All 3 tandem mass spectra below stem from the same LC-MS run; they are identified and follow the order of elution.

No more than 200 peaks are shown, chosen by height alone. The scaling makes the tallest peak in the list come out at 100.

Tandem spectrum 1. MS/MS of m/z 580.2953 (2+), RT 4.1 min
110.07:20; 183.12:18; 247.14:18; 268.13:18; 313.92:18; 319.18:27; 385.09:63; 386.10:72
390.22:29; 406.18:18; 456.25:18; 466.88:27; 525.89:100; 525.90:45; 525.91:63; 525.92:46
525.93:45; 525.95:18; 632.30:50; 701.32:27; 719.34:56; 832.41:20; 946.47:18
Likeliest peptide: GGVNLSNQASGR
Assignment confidence: 0.90
Lower-ranked matches: none close
Molecular formula: C45H78N18O18
Calculated mass: 1158.5741 Da
Error: +1.6 ppm
Matched intensity: 17%
Cleavages seen: 4 of 11
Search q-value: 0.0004
Residues whose order the peaks leave open: G1-V3, N7-R12
Peaks accounted for:
719.34  y_7
632.30  y_6
832.41  y_8
946.47  y_9

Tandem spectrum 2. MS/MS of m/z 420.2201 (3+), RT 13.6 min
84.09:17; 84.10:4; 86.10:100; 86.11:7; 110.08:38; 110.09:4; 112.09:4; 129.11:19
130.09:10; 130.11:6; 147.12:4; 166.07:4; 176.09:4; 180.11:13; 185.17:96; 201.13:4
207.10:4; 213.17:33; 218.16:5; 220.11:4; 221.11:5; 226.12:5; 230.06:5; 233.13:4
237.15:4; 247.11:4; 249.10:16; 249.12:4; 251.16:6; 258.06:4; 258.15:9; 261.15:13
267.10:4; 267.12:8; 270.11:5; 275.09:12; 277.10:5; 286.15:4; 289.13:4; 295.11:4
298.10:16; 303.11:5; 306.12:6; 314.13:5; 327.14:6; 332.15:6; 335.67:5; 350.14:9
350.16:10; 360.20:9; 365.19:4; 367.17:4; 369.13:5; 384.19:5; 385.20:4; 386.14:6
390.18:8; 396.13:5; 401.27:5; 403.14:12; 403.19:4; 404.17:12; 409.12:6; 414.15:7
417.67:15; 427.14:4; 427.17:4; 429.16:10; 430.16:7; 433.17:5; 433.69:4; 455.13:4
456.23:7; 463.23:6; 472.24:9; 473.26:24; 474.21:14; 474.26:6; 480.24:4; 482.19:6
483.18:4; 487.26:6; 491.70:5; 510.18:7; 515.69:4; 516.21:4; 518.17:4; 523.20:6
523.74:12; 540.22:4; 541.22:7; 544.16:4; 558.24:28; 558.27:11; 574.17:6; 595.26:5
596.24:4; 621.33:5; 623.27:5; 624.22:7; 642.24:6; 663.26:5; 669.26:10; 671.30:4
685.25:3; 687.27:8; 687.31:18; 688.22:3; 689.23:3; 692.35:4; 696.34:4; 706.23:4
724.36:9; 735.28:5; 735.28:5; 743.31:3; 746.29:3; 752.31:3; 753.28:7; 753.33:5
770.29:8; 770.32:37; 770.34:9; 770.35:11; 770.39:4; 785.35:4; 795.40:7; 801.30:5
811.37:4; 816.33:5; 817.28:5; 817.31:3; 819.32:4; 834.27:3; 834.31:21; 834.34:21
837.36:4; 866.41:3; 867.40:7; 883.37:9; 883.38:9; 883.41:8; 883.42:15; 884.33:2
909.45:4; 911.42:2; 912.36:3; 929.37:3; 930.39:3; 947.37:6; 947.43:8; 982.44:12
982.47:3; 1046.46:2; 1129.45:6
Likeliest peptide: VIVIM(ox)EHC(cam)NK
Assignment confidence: 0.90
Lower-ranked matches: none close
Molecular formula: C53H91N15O16S2
Calculated mass: 1257.6210 Da
Error: +13.9 ppm
Matched intensity: 14%
Cleavages seen: 6 of 9
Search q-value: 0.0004
Residues whose order the peaks leave open: V1-I2, H7-C8, N9-K10
Peaks accounted for:
770.32  y_6-CH4SO
558.24  y_4
834.31  y_6
417.67  y_6²⁺
474.21  y_7²⁺
261.15  y_2
404.17  y_3-NH3
523.74  y_8²⁺
669.26  y_5-H2O
687.27  y_5
541.22  y_4-NH3
816.33  y_6-H2O
930.39  y_7-NH3
982.47  y_8-CH4SO
1046.46  y_8

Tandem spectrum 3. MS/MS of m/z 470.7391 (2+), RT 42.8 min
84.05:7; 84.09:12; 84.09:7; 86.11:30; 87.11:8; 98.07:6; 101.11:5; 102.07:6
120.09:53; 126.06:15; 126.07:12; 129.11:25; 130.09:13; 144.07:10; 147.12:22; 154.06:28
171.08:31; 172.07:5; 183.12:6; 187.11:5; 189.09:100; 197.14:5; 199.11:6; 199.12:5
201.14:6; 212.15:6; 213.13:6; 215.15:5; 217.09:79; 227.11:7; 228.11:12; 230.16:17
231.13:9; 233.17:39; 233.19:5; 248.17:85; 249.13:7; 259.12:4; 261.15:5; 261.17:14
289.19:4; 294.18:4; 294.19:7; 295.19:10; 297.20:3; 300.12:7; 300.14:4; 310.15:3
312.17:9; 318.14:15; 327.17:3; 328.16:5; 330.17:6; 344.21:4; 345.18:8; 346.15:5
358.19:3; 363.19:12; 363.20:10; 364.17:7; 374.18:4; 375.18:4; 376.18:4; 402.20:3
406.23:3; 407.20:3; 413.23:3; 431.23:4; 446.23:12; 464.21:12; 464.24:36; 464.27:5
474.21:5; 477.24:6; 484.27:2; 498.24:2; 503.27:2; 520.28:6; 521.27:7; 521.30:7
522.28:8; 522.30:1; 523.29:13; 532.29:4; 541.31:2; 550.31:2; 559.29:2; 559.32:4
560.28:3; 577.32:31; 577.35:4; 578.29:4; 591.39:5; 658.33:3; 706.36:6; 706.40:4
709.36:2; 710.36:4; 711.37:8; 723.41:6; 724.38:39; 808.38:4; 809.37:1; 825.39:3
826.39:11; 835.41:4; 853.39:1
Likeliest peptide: SEFLTDTK
Assignment confidence: 0.90
Lower-ranked matches: none close
Molecular formula: C41H65N9O16
Calculated mass: 939.4549 Da
Error: +9.3 ppm
Matched intensity: 14%
Cleavages seen: 4 of 7
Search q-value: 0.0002
Residues whose order the peaks leave open: S1-E2, D6-K8
Peaks accounted for:
724.38  y_6
464.24  y_4
577.32  y_5
363.19  y_3
446.23  y_4-H2O
345.18  y_3-H2O
706.36  y_6-H2O
477.24  b_4
559.32  y_5-H2O
578.29  b_5
835.41  y_7-H2O
560.28  b_5-H2O

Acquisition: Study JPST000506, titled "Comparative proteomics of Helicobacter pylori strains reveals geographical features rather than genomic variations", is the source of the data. Sample details: organism: Helicobacter pylori. Cleaved with trypsin.